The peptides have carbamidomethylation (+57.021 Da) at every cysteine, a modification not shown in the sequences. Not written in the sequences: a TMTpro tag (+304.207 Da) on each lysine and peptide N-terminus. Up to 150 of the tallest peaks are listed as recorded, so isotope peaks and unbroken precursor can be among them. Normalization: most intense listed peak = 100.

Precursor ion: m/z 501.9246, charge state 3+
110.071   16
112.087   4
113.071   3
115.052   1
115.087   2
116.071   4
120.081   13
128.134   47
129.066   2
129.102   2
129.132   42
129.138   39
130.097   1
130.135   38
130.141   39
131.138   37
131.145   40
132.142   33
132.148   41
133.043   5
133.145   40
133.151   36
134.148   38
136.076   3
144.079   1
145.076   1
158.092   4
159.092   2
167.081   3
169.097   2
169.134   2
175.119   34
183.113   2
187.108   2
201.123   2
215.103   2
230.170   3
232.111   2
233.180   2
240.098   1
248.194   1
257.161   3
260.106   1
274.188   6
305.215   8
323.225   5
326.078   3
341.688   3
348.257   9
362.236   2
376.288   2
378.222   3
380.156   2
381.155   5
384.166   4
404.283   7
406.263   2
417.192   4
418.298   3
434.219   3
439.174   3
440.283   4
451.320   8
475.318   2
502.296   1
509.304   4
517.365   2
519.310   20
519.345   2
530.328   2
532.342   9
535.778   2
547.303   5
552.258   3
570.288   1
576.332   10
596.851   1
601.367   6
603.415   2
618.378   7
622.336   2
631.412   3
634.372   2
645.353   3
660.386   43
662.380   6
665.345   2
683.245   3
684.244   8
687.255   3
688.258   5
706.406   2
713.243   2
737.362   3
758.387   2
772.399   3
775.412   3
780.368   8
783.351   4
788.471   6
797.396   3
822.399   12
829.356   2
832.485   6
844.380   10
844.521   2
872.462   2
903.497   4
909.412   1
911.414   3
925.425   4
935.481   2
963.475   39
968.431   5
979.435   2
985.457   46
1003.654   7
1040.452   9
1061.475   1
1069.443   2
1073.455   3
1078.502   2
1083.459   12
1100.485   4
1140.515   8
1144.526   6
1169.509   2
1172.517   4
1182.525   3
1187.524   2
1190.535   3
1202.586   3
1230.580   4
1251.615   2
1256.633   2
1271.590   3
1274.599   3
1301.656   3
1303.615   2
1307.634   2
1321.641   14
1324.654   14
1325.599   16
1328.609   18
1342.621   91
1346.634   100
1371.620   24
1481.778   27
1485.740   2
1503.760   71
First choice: VDGMDILCVR + a sodium ion in place of a proton (+21.982 Da) (site open) [90%]
Precursor neutral mass: 1502.752 Da
Assignments: 1503.760 (precursor+) | 128.134 (reporter) | 985.457 (y8+) | 660.386 (y5+) | 129.132 (reporter) | 132.148 (reporter) | 133.145 (reporter) | 131.145 (reporter) | 130.141 (reporter) | 129.138 (reporter) | 134.148 (reporter) | 130.135 (reporter) | 131.138 (reporter) | 133.151 (reporter) | 175.119 (y1+) | 132.142 (reporter) | 519.310 (b2+) | 1083.459 (y9-NH3+) | 844.380 (b5+) | 576.332 (b3+) | 305.215 (cleaved tag) | 780.368 (y6-NH3+) | 404.283 (b1+) | 274.188 (y2+) | 547.303 (y4+) | 133.043 (C(cam) immonium) | 968.431 (y8-NH3+) | 1100.485 (y9+) | 112.087 (R-NH3 immonium) | 417.192 (y3-NH3+) | 1230.580 (b8+) | 158.092 (y1-NH3+) | 434.219 (y3+) | 1202.586 (a8+) | 911.414 (y7-NH3+) | 326.078 (int. GMD[+21.9819]) | 257.161 (y2-NH3+) | 797.396 (y6+) | 376.288 (a1+)

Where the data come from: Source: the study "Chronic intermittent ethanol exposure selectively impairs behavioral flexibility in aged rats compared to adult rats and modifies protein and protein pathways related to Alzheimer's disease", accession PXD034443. Taxon: Rattus norvegicus. The sample: material: hippocampus; time: aged (70 weeks old at start); tmt mix: ethanol gavage and water gavage rats; fraction: 3. Protein digestion was performed with trypsin. The mass spectrometer was Q Exactive HF.